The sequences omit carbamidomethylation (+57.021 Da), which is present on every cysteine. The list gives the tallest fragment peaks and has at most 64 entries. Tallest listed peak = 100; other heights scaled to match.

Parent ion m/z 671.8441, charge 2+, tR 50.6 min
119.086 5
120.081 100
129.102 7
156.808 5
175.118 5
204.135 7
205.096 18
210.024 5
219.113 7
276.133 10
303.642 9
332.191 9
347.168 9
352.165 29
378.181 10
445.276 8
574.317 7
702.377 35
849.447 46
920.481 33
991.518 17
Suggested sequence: FGFAAFGAELQGK (very high, 99%)
Formula: C64H91N15O17
Calculated monoisotopic mass: 1341.6717 Da
Mass error: +1.4 ppm
Matched intensity: 90%
Bond coverage: 9 of 12
Source protein: Riboflavin biosynthesis protein (RAM_32420, A0A9R0P275)
Protein's organism: Amycolatopsis mediterranei
Order taken from the database: F1-G2, G7-A8, G12-K13
Peak labels:
119.086 5 ?
120.081 100 immonium F
129.102 7 y1-H2O
156.808 5 ?
175.118 5 ?
204.135 7 y2
205.096 18 b2
210.024 5 ?
219.113 7 FA internal
276.133 10 GFA internal
303.642 9 ?
332.191 9 y3
347.168 9 GFAA internal
352.165 29 b3
378.181 10 ?
445.276 8 y4
574.317 7 y5
702.377 35 y7
849.447 46 y8
920.481 33 y9
991.518 17 y10

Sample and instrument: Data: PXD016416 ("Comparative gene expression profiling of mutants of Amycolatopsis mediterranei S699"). The sample is from Amycolatopsis mediterranei S699. Recorded for this sample: material: cells. Protease: trypsin. The data come from Q Exactive.